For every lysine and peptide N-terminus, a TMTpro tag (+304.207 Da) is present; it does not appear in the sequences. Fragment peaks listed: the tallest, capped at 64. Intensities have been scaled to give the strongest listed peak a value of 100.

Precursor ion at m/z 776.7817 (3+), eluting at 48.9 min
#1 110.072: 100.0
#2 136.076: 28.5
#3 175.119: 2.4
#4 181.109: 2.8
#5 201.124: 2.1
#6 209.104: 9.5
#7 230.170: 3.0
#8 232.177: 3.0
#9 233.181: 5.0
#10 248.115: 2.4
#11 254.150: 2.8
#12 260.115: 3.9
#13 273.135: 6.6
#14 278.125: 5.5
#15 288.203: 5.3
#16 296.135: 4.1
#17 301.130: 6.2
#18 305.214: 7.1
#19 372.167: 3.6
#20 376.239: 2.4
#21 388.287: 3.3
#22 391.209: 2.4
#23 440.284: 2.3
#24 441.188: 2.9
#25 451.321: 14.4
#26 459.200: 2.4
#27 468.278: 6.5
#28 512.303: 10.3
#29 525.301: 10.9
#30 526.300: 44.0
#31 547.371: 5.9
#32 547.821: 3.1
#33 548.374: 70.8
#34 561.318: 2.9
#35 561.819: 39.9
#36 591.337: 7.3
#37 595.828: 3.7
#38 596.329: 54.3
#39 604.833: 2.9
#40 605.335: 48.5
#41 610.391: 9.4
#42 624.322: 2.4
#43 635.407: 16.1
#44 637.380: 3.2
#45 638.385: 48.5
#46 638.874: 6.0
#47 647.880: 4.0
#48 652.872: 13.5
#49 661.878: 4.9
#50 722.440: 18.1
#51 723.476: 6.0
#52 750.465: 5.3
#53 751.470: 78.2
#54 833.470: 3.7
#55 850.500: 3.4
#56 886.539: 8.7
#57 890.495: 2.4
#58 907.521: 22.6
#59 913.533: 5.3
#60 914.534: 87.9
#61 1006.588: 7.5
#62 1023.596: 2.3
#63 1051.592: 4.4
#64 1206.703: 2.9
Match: YGLIYHASLVGQSSPK - near certain
Modifications: only the fixed ones
Elemental formula: C95[13C]14H172N22[15N]4O29
Monoisotopic mass: 2327.3135 Da
Matched intensity: 89%
Cleavages seen: 15 of 15
Source protein: Nucleolar protein 58 (Nop58, Q6DFW4)
Species: Mus musculus
Neutral mass: 2327.323 Da
Order taken from the database: none
Matched peaks: immonium H 110.072; immonium Y 136.076; int(HA-CO) 181.109; int(SL) 201.124; int(HA) 209.104; int(YH-CO) 273.135; int(HAS-H2O) 278.125; int(HAS) 296.135; int(YH) 301.130; intact tag 305.214; int(YHA) 372.167; a1 440.284; y1 451.321; int(YHAS) 459.200; b1 468.278; b2 525.301; b6 2+ 526.300; y2 548.374; b7 2+ 561.819; b8-H2O 2+ 596.329; b8 2+ 605.335; a3 610.391; y3 635.407; b3 638.385; b9-H2O 2+ 652.872; b9 2+ 661.878; y4 722.440; a4 723.476; b4 751.470; y5-NH3 833.470; y5 850.500; a5 886.539; y6-NH3 890.495; y6 907.521; b5 914.534; y7 1006.588; a6 1023.596; b6 1051.592; y9 1206.703

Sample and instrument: The specimen is from Mus musculus. Sample details: run type: fraction series; material: liver; fraction: 15. Protein cleavage by trypsin. MS instrument: Orbitrap Exploris 480 | fragmentation: HCD.